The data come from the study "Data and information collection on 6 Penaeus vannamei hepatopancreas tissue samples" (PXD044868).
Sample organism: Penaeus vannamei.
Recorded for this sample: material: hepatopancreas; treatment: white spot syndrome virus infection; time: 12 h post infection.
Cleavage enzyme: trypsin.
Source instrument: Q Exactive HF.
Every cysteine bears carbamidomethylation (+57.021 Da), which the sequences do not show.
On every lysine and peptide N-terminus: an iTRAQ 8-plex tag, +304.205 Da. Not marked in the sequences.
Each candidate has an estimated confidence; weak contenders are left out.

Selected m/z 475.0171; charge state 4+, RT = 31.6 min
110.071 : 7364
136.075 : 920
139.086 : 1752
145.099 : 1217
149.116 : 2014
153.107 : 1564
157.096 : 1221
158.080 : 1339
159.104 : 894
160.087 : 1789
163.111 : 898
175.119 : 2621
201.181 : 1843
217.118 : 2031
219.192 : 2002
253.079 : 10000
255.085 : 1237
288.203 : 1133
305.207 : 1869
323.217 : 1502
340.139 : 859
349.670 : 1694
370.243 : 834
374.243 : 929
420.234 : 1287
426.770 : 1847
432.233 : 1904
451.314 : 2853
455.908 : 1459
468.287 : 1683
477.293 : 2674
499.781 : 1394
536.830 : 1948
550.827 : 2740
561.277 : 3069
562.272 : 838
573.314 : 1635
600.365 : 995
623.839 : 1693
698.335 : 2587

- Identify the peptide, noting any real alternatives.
  DKTFVHEWAR
Match confidence: near certain, 99%

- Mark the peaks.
  175.119 [y1] | 432.233 [y3] | 561.277 [y4] | 698.335 [y5] | 349.670 [y5 2+] | 420.234 [b1] | 426.770 [b2 2+] | 477.293 [b3 2+] | 550.827 [b4 2+] | 600.365 [b5 2+] | 468.287 [b3-H2O 2+] | 110.071 [imm(H)]

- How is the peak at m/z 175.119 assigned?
  It is y1 at m/z 175.119: the last residue (R), charge 1+.

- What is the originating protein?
  VWFA domain-containing protein (C7M84_015309, A0A423SR00), residues 161 to 170.